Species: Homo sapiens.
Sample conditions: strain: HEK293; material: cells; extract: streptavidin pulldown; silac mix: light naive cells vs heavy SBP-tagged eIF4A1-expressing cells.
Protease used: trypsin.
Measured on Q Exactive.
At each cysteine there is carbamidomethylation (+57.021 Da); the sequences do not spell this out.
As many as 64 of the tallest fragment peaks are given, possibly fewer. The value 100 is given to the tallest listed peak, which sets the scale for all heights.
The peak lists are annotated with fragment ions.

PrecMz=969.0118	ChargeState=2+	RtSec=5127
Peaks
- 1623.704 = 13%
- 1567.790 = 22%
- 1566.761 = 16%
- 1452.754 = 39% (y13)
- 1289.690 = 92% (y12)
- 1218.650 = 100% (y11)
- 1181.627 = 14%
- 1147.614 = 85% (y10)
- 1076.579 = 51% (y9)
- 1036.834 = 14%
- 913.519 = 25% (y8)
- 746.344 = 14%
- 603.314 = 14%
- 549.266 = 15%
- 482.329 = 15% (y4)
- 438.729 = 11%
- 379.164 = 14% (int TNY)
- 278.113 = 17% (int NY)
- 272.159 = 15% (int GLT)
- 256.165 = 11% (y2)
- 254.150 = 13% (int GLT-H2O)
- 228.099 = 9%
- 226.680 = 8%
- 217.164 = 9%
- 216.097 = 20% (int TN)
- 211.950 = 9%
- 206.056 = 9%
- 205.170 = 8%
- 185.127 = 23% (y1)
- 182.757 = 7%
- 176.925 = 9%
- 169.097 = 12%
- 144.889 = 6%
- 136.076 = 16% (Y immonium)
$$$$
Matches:
1. VGLTNYAAAYCTGLLLAR[Label:13C(6)15N(4)]	almost certain
PTMs: a heavy SILAC label on R18 | Elemental formula: C80[13C]6H139N19[15N]4O25S | Calculated mass: 1936.0116 Da | Cleavages seen: 9 of 17 | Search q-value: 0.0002 | Protein: Large ribosomal subunit protein uL18 (RPL5, P46777) | Measured neutral mass: 1936.009 Da | Order taken from the database: V1-N5, C11-L14